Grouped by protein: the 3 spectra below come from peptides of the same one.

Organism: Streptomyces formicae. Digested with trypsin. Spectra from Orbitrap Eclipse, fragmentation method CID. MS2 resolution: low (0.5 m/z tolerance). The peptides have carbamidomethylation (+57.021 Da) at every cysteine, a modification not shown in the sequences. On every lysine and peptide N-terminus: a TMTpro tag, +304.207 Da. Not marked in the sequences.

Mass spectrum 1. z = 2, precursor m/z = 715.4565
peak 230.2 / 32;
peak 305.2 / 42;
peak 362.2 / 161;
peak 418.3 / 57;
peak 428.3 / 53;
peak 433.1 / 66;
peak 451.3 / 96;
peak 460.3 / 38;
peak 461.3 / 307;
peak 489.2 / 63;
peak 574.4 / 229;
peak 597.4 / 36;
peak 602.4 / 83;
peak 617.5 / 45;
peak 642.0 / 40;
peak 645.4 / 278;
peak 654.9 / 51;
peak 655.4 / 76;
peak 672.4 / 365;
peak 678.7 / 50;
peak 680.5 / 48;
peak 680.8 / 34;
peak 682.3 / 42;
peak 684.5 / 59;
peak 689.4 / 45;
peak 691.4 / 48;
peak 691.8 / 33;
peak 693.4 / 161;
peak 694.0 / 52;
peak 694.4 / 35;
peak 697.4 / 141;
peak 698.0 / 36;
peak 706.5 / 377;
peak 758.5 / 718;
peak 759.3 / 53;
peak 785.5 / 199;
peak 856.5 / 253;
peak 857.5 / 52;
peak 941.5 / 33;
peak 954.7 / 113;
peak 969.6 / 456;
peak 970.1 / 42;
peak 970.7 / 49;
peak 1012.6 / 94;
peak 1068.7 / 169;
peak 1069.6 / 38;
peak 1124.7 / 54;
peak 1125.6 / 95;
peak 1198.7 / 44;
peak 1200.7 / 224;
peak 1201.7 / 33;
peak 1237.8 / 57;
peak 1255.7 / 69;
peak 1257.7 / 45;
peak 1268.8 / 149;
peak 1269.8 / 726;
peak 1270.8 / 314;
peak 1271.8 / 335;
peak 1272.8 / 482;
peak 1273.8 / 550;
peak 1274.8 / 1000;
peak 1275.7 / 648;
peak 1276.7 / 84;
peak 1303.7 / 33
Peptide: GVLALPVSTLR (high)
Peak annotations: 362.2 b1, 461.3 b2, 574.4 b3, 617.5 a4, 645.4 b4, 655.4 y6-17, 672.4 y6, 706.5 p-18(2+), 758.5 b5, 759.3 b5 M+1, 785.5 y7, 856.5 y8, 857.5 y8 M+1, 954.7 b7, 969.6 y9, 1068.7 y10, 1069.6 y10 M+1, 1124.7 b9-18, 1237.8 b10-18, 1255.7 b10

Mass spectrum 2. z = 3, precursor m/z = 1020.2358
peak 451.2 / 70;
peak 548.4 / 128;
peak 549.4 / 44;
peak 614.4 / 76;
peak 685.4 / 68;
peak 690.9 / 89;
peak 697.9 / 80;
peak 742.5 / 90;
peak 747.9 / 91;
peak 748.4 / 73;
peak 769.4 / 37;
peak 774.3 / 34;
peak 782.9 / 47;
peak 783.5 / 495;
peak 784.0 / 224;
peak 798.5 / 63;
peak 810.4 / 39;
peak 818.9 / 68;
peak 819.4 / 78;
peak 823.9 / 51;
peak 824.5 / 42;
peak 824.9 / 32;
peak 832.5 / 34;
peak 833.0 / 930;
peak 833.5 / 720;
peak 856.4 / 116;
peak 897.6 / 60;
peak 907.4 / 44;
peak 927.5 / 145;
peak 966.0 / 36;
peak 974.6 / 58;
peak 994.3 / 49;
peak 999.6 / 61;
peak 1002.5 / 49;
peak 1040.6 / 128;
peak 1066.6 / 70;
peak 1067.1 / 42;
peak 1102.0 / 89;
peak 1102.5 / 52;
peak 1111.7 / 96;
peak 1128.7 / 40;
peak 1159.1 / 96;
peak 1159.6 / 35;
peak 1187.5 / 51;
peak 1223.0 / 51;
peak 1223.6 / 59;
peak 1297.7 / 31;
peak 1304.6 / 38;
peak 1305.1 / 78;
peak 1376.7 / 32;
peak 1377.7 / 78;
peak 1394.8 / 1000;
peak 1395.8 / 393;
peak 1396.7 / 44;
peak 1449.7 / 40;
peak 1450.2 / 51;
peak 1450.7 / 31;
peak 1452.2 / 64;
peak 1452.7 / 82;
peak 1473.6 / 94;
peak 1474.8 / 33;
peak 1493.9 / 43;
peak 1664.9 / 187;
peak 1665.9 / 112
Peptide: GPLLIVSGSHDNAVPWALANGAYK (high)
Peak annotations: 451.2 y1, 614.4 y2, 690.9 b11(2+), 697.9 y10(2+), 742.5 y4, 747.9 b12(2+), 782.9 y12(2+), 798.5 b5, 833.0 b14(2+), 856.4 y5, 927.5 y6, 974.6 b16(2+), 1040.6 y7, 1066.6 b18(2+), 1102.0 b19(2+), 1111.7 y8, 1128.7 b9, 1159.1 b20(2+), 1297.7 y9, 1377.7 y10-17, 1394.8 y10, 1395.8 y10 M+1, 1493.9 y11, 1664.9 b14, 1665.9 b14 M+1

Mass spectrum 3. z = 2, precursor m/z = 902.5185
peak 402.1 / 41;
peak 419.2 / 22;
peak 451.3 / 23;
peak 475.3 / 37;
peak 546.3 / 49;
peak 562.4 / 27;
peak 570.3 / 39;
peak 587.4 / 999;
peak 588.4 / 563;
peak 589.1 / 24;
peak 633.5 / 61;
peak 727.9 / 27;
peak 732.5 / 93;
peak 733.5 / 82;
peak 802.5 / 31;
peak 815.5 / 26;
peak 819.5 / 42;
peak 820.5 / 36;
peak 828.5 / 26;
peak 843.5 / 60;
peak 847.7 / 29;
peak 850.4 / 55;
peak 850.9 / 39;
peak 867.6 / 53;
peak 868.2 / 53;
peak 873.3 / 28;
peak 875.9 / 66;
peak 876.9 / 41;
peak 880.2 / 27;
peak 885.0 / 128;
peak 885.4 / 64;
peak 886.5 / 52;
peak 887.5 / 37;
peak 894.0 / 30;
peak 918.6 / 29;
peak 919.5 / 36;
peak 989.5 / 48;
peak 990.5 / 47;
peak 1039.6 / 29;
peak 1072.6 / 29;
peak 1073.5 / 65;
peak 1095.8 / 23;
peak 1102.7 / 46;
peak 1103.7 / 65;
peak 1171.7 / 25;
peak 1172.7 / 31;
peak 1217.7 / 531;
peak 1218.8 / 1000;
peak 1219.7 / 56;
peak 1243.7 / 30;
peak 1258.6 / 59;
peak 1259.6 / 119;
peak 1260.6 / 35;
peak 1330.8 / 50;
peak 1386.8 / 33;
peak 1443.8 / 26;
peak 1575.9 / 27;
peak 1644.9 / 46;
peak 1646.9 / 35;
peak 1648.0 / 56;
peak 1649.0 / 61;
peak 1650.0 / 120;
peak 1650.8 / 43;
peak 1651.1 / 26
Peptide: GLSAVSVAIDPAPFR (high)
Peak annotations: 419.2 y3, 475.3 b2, 562.4 b3, 570.3 y5-17, 587.4 y5, 633.5 b4, 732.5 b5, 815.5 y7, 819.5 b6, 918.6 b7, 989.5 b8, 1072.6 y10, 1102.7 b9, 1171.7 y11, 1217.7 b10

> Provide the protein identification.
AB hydrolase-1 domain-containing protein (KY5_7690c, A0A291QMC4).

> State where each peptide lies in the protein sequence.
GLSAVSVAIDPAPFR (111-125), GVLALPVSTLR (126-136), GPLLIVSGSHDNAVPWALANGAYK (212-235).

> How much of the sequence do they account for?
Coverage: 50 of 277 residues, 18%.